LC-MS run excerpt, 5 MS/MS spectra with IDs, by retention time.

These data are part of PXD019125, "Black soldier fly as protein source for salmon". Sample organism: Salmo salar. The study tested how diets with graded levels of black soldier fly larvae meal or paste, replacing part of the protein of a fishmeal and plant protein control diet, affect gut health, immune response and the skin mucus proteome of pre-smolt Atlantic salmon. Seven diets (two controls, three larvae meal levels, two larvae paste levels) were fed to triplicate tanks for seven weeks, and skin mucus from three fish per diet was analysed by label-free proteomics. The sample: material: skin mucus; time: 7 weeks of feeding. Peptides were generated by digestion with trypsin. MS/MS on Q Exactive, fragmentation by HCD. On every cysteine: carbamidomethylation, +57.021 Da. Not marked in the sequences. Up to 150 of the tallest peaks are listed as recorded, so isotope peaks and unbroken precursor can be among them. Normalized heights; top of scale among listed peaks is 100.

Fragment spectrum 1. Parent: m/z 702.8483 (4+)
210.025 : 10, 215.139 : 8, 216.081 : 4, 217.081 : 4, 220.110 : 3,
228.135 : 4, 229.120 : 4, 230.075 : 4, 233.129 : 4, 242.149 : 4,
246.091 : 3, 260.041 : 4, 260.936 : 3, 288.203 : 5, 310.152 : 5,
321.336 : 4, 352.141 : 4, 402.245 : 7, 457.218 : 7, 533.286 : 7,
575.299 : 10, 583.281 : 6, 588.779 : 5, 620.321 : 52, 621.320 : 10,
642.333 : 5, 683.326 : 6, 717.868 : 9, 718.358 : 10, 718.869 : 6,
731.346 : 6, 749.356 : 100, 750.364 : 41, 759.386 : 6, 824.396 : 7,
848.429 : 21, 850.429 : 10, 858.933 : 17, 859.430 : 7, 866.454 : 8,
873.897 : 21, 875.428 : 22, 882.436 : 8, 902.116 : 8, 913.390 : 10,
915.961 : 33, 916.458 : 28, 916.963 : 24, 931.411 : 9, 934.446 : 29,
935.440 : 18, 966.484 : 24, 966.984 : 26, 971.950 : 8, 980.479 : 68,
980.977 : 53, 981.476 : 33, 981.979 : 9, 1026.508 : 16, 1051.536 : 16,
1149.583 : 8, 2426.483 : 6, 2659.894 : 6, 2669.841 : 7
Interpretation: NAQTTFRDPVRELSTNEVESMNLR at M+1
Confidence: 0.90
Molecular formula: C116H191N37O42S
Share of listed intensity explained: 63%
Marked peaks: 217.081 int. ES, 228.135 int. NL, 229.120 int. EV, 246.091 int. MN, 288.203 y2, 402.245 y3, 533.286 y4, 620.321 y5, 621.320 y5 iso1, 731.346 y6-H2O, 749.356 y6, 750.364 y6 iso1, 848.429 y7, 850.429 b15-NH3^2, 858.933 b15^2, 859.430 b15^2 iso1, 915.961 b16^2, 916.458 b16^2 iso1, 916.963 b16^2 iso2, 934.446 b8, 971.950 b17-NH3^2, 980.479 b17^2, 980.977 b17^2 iso1, 981.476 b17^2 iso2, 981.979 b17^2 iso3

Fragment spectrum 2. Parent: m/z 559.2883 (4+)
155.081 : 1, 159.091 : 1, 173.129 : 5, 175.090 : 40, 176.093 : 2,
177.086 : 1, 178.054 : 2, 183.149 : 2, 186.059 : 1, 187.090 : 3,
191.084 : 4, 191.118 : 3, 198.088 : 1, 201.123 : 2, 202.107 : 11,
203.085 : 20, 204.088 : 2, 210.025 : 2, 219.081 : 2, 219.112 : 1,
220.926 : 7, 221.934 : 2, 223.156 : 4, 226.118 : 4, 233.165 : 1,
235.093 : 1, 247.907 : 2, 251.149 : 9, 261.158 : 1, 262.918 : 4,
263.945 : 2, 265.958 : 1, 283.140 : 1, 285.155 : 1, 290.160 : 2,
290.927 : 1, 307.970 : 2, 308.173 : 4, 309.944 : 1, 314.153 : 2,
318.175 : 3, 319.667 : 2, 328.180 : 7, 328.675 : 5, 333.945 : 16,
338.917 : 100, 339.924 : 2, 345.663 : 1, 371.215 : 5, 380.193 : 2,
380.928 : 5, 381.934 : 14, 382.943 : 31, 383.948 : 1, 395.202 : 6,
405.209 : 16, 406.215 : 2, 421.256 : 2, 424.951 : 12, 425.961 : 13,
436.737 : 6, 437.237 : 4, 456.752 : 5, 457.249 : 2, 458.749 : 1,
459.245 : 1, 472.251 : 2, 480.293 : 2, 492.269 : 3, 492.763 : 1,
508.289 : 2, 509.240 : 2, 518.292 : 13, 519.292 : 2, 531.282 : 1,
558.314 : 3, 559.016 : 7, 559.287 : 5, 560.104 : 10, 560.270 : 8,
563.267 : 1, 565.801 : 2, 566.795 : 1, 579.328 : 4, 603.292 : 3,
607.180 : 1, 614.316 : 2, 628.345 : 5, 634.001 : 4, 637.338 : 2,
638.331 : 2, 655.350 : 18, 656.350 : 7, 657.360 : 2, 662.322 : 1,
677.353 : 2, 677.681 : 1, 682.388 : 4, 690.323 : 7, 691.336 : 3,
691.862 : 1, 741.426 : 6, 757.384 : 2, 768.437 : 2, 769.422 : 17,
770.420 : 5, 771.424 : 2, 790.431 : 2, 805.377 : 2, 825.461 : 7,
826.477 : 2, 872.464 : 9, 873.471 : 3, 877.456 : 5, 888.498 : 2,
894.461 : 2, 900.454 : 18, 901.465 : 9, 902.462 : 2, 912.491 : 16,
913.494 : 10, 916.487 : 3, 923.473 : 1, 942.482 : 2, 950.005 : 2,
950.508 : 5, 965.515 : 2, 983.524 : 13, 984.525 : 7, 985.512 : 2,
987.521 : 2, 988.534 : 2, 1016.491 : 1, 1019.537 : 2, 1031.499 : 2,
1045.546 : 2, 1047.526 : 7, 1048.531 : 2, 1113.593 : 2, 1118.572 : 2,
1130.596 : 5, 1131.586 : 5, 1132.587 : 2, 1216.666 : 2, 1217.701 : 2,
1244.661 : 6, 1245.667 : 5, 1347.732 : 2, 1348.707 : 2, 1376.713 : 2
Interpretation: AMMSLDRSPLFASGLHLSGNK at M+2
Confidence: 0.99
Molecular formula: C96H158N28O29S2
Share of listed intensity explained: 30%
Marked peaks: 175.090 a2, 176.093 a2 iso1, 203.085 b2, 204.088 b2 iso1, 261.158 y2, 308.173 int. GLH, 318.175 y3, 319.667 y6-NH3^2, 328.180 y6^2, 395.202 int. SGLH, 405.209 y4, 406.215 y4 iso1, 421.256 int. GLHL, 456.752 y9^2, 457.249 y9^2 iso1, 472.251 int. SLDR, 492.269 y10^2, 518.292 y5, 519.292 y5 iso1, 565.801 y11^2, 637.338 y6-H2O, 638.331 y6-NH3, 655.350 y6, 656.350 y6 iso1, 677.353 y19^3, 768.437 y7, 805.377 b7, 825.461 y8, 912.491 y9, 913.494 y9 iso1, 950.005 y18^2, 950.508 y18^2 iso1, 965.515 y10-H2O, 983.524 y10, 984.525 y10 iso1, 1130.596 y11

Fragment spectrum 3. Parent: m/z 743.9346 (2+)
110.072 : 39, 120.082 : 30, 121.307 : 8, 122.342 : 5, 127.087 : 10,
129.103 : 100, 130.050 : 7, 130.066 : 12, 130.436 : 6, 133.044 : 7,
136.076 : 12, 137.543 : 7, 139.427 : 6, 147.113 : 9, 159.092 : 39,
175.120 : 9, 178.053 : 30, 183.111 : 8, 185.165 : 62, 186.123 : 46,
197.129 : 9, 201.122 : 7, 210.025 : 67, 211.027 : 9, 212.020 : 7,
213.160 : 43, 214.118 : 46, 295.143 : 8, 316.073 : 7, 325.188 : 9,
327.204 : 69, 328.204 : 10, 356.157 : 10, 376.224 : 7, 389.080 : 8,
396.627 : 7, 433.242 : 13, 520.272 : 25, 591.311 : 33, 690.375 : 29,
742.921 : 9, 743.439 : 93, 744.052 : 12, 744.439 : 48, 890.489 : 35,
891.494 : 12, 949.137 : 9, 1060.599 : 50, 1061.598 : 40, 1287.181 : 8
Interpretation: LVNVGLSLVASGGTAK at M+1
Confidence: 0.99
Molecular formula: C65H116N18O21
Share of listed intensity explained: 54%
Marked peaks: 129.103 y1-H2O, 147.113 y1, 185.165 a2, 201.122 y2-NH3, 213.160 b2, 327.204 b3, 328.204 b3 iso1, 376.224 y4, 433.242 y5, 520.272 y6, 591.311 y7, 690.375 y8, 743.439 prec^2, 890.489 y10, 891.494 y10 iso1, 1060.599 y12, 1061.598 y12 iso1

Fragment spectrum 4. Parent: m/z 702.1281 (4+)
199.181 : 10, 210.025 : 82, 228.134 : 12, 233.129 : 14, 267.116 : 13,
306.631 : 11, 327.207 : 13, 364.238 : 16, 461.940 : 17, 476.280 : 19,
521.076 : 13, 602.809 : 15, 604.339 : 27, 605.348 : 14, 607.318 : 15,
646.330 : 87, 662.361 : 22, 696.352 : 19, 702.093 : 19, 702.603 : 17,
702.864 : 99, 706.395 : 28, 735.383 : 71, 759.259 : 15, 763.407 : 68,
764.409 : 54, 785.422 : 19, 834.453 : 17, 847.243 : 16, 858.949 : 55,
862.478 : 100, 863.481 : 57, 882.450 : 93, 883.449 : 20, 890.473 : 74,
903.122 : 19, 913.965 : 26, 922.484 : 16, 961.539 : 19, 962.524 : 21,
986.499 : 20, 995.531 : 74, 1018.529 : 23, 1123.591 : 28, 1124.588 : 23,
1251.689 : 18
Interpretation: LLHDQVGVVQFGPYKQLFMQTLSR at M+1
Confidence: 0.98
Molecular formula: C129H202N34O34S
Share of listed intensity explained: 53%
Marked peaks: 199.181 a2, 228.134 int. QV, 364.238 b3, 476.280 y4, 604.339 y5, 605.348 y5 iso1, 607.318 b5, 706.395 b6, 735.383 y6, 763.407 b7, 764.409 b7 iso1, 862.478 b8, 863.481 b8 iso1, 882.450 y7, 883.449 y7 iso1, 913.965 y15-NH3^2, 922.484 y15^2, 961.539 b9, 995.531 y8, 1123.591 y9, 1124.588 y9 iso1, 1251.689 y10

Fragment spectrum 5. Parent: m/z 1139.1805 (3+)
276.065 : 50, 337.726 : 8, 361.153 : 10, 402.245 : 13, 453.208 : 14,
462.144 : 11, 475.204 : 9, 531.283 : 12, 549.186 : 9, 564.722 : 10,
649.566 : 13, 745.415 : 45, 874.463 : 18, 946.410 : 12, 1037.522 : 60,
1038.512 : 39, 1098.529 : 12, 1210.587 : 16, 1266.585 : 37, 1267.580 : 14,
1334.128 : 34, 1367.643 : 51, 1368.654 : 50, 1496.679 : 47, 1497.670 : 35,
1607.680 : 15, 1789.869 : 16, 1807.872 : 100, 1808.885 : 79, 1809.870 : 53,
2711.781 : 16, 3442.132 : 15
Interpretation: TVCDWSGWIDSHYPTIETGGDYETIENIR at M+1
Confidence: 0.90
Molecular formula: C150H216N38O52S
Share of listed intensity explained: 73%
Marked peaks: 276.065 int. CD, 361.153 b3, 402.245 y3, 453.208 int. IDSH, 462.144 int. CDW, 531.283 y4, 745.415 y6, 874.463 y7, 1037.522 y8, 1266.585 y11, 1267.580 y11 iso1, 1367.643 y12, 1368.654 y12 iso1, 1496.679 y13, 1497.670 y13 iso1, 1607.680 b13, 1789.869 y16-H2O, 1807.872 y16, 1808.885 y16 iso1